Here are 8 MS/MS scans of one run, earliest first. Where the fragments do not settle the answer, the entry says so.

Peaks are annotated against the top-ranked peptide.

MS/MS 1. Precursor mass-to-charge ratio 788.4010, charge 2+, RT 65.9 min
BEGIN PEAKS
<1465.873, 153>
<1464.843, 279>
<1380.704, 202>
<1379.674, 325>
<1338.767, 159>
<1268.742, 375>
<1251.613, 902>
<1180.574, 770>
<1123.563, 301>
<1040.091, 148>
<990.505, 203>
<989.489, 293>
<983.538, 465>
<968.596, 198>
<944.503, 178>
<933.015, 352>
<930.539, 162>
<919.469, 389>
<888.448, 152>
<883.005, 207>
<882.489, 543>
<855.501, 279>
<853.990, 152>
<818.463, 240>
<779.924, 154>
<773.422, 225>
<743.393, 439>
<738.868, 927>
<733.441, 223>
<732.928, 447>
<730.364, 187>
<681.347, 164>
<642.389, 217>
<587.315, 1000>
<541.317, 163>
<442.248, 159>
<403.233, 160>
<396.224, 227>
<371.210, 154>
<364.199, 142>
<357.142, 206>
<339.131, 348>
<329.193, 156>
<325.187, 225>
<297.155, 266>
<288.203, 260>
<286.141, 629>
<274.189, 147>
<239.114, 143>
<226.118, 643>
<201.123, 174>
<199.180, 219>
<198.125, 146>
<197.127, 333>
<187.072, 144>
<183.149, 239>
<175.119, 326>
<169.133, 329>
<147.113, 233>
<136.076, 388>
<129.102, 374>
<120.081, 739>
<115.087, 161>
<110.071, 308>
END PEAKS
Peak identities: {"120.081": "imm. F", "169.133": "a2", "175.119": "y1", "197.127": "b2", "288.203": "y2", "297.155": "PQA internal", "325.187": "b3", "396.224": "b4", "738.868": "y14++", "919.469": "y8", "1123.563": "y10", "1180.574": "y11", "1251.613": "y12", "1379.674": "y13"}
Best match: VPQAGGFGC(cam)TLAELR
Probability: 99%
Next best: -
Backbone bonds with an ion: 8 of 14
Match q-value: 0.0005
Stretches of unproven order: G6-F7, G8-E13

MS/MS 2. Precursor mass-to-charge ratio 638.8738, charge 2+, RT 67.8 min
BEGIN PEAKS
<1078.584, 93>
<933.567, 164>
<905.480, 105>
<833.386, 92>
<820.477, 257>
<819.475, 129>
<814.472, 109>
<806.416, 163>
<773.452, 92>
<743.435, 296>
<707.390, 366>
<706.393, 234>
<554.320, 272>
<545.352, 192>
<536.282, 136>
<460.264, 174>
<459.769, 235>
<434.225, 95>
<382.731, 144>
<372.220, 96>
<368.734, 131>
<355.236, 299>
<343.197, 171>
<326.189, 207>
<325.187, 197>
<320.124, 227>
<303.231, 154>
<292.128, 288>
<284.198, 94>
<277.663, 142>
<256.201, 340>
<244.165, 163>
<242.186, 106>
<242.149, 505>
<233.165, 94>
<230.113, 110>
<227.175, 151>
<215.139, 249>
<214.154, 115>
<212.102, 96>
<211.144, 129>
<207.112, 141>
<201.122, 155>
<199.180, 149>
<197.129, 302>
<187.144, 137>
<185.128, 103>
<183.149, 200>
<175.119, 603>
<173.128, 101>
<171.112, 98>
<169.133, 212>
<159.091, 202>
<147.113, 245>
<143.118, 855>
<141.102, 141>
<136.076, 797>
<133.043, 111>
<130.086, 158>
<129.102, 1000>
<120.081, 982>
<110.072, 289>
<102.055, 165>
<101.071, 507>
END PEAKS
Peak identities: {"101.071": "a2", "136.076": "imm. Y", "175.119": "y1", "214.154": "a3", "242.149": "b3", "355.236": "b4", "545.352": "y4", "806.416": "y6-NH3", "905.480": "y7-NH3"}
Best match: GALLVYDITRR
Probability: 65%
Next best: -

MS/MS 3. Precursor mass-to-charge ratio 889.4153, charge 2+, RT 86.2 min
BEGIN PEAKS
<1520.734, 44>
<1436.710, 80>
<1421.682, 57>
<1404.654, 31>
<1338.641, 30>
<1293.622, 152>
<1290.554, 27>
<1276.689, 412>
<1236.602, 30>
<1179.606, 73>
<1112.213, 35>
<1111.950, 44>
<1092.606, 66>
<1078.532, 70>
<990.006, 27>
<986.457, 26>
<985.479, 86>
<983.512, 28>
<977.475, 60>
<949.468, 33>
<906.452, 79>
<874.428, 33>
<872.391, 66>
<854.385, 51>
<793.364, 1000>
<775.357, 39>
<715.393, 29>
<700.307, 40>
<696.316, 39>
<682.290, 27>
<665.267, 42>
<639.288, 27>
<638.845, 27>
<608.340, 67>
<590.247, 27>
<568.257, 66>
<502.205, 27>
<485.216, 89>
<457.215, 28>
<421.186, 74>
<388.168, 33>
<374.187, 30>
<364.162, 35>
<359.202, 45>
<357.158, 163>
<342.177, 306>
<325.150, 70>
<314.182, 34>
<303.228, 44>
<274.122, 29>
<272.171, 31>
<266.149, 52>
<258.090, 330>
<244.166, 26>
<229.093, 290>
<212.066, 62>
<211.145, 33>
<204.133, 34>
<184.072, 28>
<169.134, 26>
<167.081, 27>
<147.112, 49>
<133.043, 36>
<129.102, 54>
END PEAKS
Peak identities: {"129.102": "y1-H2O", "133.043": "imm. C(cam)", "147.112": "y1", "204.133": "y2", "211.145": "IP internal", "258.090": "b2", "342.177": "VQGG internal", "357.158": "b3", "364.162": "y3", "421.186": "y4", "485.216": "b4", "568.257": "y5", "639.288": "y6", "682.290": "b7-H2O", "696.316": "y7", "700.307": "b7", "793.364": "y8", "854.385": "b9-H2O", "872.391": "b9", "906.452": "y9", "977.475": "y10", "985.479": "b10", "1078.532": "y11", "1236.602": "y13", "1293.622": "y14", "1404.654": "y15-NH3", "1421.682": "y15", "1520.734": "y16"}
Best match: PC(cam)VQGGTTAIPGAFGC(cam)GK
Probability: 90%
Next best: -
Backbone bonds with an ion: 15 of 17
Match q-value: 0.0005
Stretches of unproven order: P1-C2, G6-T7

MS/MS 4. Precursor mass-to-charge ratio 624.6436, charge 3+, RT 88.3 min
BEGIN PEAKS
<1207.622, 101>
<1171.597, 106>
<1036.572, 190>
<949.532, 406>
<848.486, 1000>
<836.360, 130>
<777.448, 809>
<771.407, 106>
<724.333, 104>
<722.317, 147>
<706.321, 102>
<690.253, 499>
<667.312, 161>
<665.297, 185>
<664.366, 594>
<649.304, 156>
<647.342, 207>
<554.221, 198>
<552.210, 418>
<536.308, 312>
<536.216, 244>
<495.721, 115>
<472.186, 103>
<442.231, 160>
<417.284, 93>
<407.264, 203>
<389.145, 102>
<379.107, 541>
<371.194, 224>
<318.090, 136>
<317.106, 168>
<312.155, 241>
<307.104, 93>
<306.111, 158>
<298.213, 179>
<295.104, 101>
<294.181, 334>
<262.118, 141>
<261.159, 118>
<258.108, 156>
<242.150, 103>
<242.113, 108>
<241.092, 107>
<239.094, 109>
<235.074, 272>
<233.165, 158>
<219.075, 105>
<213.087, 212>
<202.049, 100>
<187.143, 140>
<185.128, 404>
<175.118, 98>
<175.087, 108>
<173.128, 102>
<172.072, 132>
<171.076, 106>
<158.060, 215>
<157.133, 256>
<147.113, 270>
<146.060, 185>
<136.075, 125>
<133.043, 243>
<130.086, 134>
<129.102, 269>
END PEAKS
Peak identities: {"129.102": "y1-H2O", "130.086": "y1-NH3", "147.113": "y1", "157.133": "AI-CO internal", "171.076": "b2-CH4SO", "172.072": "GN internal", "185.128": "AI internal", "233.165": "FI-CO internal", "235.074": "b2", "242.150": "IQ internal", "258.108": "QE internal", "261.159": "FI internal", "294.181": "y2", "371.194": "IQE internal", "407.264": "y3", "442.231": "AIQE internal", "536.308": "y4", "552.210": "b5", "647.342": "y5-NH3", "664.366": "y5", "665.297": "b6", "722.317": "b7", "777.448": "y6", "836.360": "b8", "848.486": "y7", "949.532": "y8", "1036.572": "y9", "1207.622": "y11"}
Best match: M(ox)SS(-h2o)TFIGNSTAIQELFK
Probability: 45%
Next best: M(ox)SST(-h2o)FIGNSTAIQELFK (confidence 40%)
The fragments leave the site open.

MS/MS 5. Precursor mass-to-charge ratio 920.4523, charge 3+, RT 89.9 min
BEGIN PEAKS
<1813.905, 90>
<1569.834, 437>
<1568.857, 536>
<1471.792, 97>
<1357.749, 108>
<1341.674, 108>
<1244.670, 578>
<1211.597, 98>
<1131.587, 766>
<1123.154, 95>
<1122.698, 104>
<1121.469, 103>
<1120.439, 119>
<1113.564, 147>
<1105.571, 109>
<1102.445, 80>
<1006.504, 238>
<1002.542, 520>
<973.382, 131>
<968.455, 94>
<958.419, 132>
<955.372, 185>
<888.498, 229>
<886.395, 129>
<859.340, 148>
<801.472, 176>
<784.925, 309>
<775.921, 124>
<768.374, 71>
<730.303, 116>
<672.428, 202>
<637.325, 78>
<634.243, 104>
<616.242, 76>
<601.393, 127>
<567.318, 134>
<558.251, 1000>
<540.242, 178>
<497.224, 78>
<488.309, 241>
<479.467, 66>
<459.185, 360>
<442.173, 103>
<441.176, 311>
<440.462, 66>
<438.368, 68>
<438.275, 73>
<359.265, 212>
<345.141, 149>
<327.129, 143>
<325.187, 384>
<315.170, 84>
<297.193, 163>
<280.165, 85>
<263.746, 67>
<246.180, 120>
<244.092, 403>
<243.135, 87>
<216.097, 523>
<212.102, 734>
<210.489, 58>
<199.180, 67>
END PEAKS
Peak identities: {"212.102": "PN internal", "216.097": "a2", "243.135": "LE internal", "244.092": "b2", "246.180": "y2", "325.187": "PNI internal", "327.129": "b3-H2O", "345.141": "b3", "359.265": "y3", "441.176": "b4-H2O", "459.185": "b4", "488.309": "y4", "540.242": "b5-H2O", "558.251": "b5", "601.393": "y5", "672.428": "y6", "730.303": "b7", "775.921": "y14-H2O++", "784.925": "y14++", "801.472": "y7", "859.340": "b8", "888.498": "y8", "955.372": "b10-H2O", "973.382": "b10", "1002.542": "y9", "1006.504": "y19-H2O++", "1102.445": "b11-H2O", "1113.564": "y10-H2O", "1120.439": "b11", "1131.587": "y10", "1244.670": "y11", "1357.749": "y12", "1471.792": "y13", "1568.857": "y14"}
Best match: (cam)-DATNVGDEGGFAPNILENSEALELVK
Probability: 75%
Next best: -

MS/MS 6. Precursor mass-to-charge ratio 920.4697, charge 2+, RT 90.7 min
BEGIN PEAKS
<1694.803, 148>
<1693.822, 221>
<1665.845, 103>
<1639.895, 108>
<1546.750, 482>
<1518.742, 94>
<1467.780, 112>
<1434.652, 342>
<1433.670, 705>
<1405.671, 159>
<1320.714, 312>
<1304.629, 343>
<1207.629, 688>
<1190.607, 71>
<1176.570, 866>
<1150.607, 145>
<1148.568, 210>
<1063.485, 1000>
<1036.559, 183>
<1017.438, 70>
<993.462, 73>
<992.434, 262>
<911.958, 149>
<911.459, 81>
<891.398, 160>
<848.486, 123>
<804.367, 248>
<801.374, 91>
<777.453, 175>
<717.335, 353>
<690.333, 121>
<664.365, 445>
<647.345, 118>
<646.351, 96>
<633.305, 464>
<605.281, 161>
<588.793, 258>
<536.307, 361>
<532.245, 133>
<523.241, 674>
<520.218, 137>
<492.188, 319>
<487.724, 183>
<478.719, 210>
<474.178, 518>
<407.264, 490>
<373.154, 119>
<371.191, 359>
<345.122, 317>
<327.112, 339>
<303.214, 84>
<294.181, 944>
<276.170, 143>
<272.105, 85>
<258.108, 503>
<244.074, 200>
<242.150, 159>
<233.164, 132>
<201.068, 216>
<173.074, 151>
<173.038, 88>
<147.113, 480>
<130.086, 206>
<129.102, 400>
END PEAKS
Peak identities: {"129.102": "y1-H2O", "130.086": "y1-NH3", "147.113": "y1", "173.074": "a2", "201.068": "b2", "242.150": "IQ internal", "258.108": "QE internal", "272.105": "b3", "276.170": "y2-H2O", "294.181": "y2", "371.191": "IQE internal", "373.154": "b4", "407.264": "y3", "520.218": "b5", "536.307": "y4", "633.305": "b6", "646.351": "y5-H2O", "647.345": "y5-NH3", "664.365": "y5", "777.453": "y6", "804.367": "b8", "848.486": "y7", "891.398": "b9", "911.459": "prec-H2O++", "911.958": "prec-NH3++", "1036.559": "y9", "1063.485": "b11", "1148.568": "a12", "1150.607": "y10", "1176.570": "b12", "1190.607": "y11-NH3", "1207.629": "y11", "1304.629": "b13", "1320.714": "y12", "1405.671": "a14", "1433.670": "b14", "1467.780": "y13", "1546.750": "b15", "1693.822": "b16"}
Best match: MS(-h2o)ATFIGNSTAIQELFK
Probability: 55%
Next best: MSAT(-h2o)FIGNSTAIQELFK (confidence 30%)
The fragments leave the site open.

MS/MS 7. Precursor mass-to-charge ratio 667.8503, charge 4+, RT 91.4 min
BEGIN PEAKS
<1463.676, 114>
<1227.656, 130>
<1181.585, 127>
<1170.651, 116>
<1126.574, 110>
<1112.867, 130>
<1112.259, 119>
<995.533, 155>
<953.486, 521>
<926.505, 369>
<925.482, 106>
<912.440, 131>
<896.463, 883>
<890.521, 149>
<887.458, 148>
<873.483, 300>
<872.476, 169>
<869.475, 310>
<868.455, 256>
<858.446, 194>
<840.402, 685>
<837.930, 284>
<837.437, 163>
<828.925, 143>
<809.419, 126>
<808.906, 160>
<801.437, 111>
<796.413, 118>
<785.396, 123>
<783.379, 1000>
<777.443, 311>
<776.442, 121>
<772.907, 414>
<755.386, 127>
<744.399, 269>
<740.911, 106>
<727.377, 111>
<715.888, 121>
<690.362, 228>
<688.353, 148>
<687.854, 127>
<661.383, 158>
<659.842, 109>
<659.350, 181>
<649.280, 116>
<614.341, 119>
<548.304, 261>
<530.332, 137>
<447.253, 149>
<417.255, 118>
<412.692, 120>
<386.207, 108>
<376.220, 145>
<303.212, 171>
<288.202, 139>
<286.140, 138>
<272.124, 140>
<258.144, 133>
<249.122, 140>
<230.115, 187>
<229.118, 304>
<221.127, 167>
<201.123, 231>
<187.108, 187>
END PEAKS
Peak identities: {"258.144": "y2-NH3", "286.140": "VEG internal", "376.220": "y3", "447.253": "y4", "548.304": "y5", "614.341": "y11++", "661.383": "y6", "687.854": "y12++", "688.353": "y12++ iso1", "740.911": "y14-CH4SO++", "744.399": "y13++", "755.386": "a7", "772.907": "y14++", "783.379": "b7", "828.925": "y15-NH3++", "837.437": "y15++", "896.463": "b8", "926.505": "y8", "995.533": "b9", "1181.585": "b11", "1227.656": "y11"}
Best match: VIHDNFGIVEGLM(ox)TTVH(cam)AITATQK
Probability: 60%
Next best: (cam)-VIHDNFGIVEGLM(ox)TTVHAITATQK (confidence 10%)
The fragments leave the site open.

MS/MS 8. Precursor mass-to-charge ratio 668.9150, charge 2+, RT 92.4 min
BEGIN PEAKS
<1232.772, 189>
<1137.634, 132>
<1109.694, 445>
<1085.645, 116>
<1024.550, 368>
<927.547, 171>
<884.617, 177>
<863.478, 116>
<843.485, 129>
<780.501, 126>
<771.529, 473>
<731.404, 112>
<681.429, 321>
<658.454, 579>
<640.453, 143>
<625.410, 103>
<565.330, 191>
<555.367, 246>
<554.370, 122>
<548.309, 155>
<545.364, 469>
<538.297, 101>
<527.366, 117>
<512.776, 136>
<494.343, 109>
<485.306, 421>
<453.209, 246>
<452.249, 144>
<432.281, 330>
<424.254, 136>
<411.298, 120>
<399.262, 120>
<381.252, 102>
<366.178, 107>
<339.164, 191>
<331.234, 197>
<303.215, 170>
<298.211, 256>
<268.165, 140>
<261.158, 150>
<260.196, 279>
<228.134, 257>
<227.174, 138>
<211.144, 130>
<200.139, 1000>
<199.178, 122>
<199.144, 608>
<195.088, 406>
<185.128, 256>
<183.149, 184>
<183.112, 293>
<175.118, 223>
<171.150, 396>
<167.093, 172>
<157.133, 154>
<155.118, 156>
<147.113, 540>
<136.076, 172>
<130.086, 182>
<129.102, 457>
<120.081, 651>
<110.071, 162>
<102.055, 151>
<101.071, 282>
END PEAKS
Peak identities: {"129.102": "y1-H2O", "130.086": "y1-NH3", "147.113": "y1", "200.139": "a2", "228.134": "b2", "260.196": "y2", "331.234": "y3", "339.164": "b3", "399.262": "ILTA internal", "432.281": "y4", "452.249": "LQ(-nh3)NL internal", "453.209": "b4", "545.364": "y5", "658.454": "y6", "771.529": "y7", "884.617": "y8", "1109.694": "y10"}
Best match: NLQ(-nh3)NLLILTAIK
Probability: 50%
Next best: NLQN(-nh3)LLILTAIK (confidence 25%)
The fragments leave the site open.

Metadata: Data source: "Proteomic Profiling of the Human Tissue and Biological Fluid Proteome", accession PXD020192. Organism(s): Homo sapiens. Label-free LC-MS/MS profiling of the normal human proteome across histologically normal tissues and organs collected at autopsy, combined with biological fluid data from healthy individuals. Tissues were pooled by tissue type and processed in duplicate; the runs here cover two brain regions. Recorded for this sample: material: frontal cortex; clinical group: normal. The protease used was trypsin. Recorded with HCD fragmentation (instrument: Q Exactive HF).